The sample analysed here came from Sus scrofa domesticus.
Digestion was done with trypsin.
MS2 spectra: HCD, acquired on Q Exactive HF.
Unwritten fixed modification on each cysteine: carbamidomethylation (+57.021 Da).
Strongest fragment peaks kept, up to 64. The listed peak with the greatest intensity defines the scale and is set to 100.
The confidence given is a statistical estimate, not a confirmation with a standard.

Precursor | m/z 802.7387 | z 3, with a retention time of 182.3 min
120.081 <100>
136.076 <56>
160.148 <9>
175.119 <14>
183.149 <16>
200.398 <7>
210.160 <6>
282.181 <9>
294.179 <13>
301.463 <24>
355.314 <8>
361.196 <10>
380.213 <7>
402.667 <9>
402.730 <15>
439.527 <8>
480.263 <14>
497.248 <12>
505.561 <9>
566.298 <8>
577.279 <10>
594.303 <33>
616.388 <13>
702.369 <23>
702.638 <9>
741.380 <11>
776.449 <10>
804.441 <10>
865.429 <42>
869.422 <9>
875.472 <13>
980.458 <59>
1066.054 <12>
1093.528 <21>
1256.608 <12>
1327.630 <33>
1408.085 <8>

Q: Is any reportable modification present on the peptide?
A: No modifications to list.

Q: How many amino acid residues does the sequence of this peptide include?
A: Residue count: 20.

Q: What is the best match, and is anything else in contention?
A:
1. GAFPPVWNPIAYLDYNNLWR | confident, 99%

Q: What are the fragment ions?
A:
| m/z | ion |
|---|---|
| 120.081 | imm F |
| 980.458 | y7+ |
| 136.076 | imm Y |
| 865.429 | y6+ |
| 594.303 | internal-PPVWN |
| 1327.630 | y10+ |
| 702.369 | y5+ |
| 1093.528 | y8+ |
| 480.263 | internal-PPVW |
| 175.119 | y1+ |
| 294.179 | internal-PPV |
| 497.248 | internal-PVWN |
| 1066.054 | y17++ |
| 1256.608 | y9+ |
| 361.196 | y2+ |
| 282.181 | internal-PIA |
| 869.422 | b8+ |

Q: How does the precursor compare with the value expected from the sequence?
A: Since the calculated m/z is 802.7392, the error works out to -0.6 ppm.

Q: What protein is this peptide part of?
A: Amine oxidase [flavin-containing] A (MAOA, Q6Q2J0), residues 110 to 129 (shared; other genes: 23).